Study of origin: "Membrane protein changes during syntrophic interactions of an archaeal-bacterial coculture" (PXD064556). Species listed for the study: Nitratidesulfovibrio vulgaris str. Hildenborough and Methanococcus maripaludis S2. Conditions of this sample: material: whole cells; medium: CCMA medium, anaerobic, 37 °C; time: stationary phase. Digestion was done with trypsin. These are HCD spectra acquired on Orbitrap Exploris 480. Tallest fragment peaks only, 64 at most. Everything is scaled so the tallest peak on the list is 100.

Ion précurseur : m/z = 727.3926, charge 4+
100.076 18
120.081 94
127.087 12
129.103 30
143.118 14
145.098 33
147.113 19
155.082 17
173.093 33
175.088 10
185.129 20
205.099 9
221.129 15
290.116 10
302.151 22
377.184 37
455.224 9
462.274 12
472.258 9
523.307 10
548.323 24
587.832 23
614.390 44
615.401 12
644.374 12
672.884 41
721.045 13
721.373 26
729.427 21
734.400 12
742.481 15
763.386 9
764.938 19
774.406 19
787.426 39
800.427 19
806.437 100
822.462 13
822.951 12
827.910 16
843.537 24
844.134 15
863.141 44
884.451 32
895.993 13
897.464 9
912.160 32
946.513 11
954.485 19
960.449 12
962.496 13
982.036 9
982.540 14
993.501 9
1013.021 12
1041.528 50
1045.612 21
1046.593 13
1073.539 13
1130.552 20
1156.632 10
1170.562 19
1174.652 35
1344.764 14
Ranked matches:
  ATFGIGPGDKATFDALGIEW[Oxidation]TKPVGTIK (fairly high, 90%)
PTMs: oxidation on W20 | Molecular formula: C134H208N32O40 | Precursor error: +6.4 ppm | Matched intensity: 65% | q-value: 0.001 | Source protein: 5,10-methylenetetrahydromethanopterin reductase (mer, Q6M159) | Position in protein: 88-115 | Neutral mass: 2905.541 Da | Order not shown by the fragments: A1-T2, P7-K10, P23-I27
Annotation:
* 120.081 = F immonium
* 129.103 = y1-18
* 145.098 = a2
* 147.113 = y1
* 155.082 = b2-18
* 173.093 = b2
* 185.129 = internal AL
* 205.099 = internal FG
* 302.151 = b3-18
* 377.184 = b4
* 472.258 = b5-18
* 523.307 = y9(2+)
* 587.832 = y10(2+)
* 614.390 = y6
* 644.374 = y11(2+)
* 672.884 = y12(2+)
* 729.427 = y13(2+)
* 742.481 = y7
* 764.938 = y14(2+)
* 787.426 = y22(3+)
* 806.437 = y23(3+)
* 822.462 = y15(2+)
* 843.537 = y8
* 844.134 = y24(3+)
* 863.141 = y25(3+)
* 895.993 = y16(2+)
* 912.160 = y26(3+)
* 946.513 = y17(2+)
* 982.036 = y18(2+)
* 982.540 = y18(2+) 13C
* 1045.612 = y9
* 1156.632 = y10-18
* 1174.652 = y10
* 1344.764 = y12